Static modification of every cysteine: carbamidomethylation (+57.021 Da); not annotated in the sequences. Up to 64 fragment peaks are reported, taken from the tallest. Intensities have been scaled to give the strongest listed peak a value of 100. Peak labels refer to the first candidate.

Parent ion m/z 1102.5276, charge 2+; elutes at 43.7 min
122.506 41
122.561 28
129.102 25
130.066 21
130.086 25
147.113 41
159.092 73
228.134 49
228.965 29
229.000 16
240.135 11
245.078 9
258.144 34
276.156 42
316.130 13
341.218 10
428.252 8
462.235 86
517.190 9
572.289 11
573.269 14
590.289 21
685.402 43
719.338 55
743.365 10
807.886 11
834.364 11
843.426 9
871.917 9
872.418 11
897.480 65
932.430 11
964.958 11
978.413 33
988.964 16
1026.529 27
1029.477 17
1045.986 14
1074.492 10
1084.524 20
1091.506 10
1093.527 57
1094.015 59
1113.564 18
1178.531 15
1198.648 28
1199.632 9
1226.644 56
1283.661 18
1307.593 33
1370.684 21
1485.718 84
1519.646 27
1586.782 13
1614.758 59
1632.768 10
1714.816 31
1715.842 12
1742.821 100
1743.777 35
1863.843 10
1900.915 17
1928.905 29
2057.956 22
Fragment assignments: 129.102 (y_1-H2O), 130.086 (y_1-NH3), 147.113 (y_1), 159.092 (W immonium), 228.134 (b_2), 245.078 (internal-DE), 258.144 (y_2-H2O), 276.156 (y_2), 316.130 (internal-WE), 341.218 (b_3), 428.252 (b_4), 462.235 (y_3), 572.289 (y_4-H2O), 573.269 (y_4-NH3), 590.289 (y_4), 685.402 (b_6), 719.338 (y_5), 743.365 (b_14²⁺), 807.886 (b_15²⁺), 834.364 (y_6), 871.917 (b_16²⁺), 872.418 (b_16²⁺ M+1), 897.480 (b_8), 932.430 (y_16²⁺), 964.958 (b_17²⁺), 978.413 (y_8), 988.964 (y_17²⁺), 1026.529 (b_9), 1029.477 (b_18²⁺), 1045.986 (y_18²⁺), 1074.492 (y_9-NH3), 1091.506 (y_9), 1093.527 (prec-H2O²⁺), 1094.015 (prec-NH3²⁺), 1113.564 (b_10), 1178.531 (y_10), 1198.648 (a_11), 1226.644 (b_11), 1283.661 (b_12), 1307.593 (y_11), 1370.684 (b_13), 1485.718 (b_14), 1519.646 (y_13), 1614.758 (b_15), 1714.816 (a_16), 1742.821 (b_16), 1863.843 (y_16), 1900.915 (a_17), 1928.905 (b_17), 2057.956 (b_18)
Suggested sequence: INLSTRPDESIGSDEQWEK
Match probability: 0.99
Competing matches: nothing close
Modifications: none; Elemental formula: C93H146N26O36; Theoretical neutral mass: 2203.0393 Da; Mass error: +0.6 ppm; Share of listed intensity explained: 85%; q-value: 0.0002; Order not fixed by the main ion series: T5-R6, P7-D8

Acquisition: The digesting enzyme was trypsin. Spectra were recorded on Orbitrap Exploris 480 using HCD fragmentation.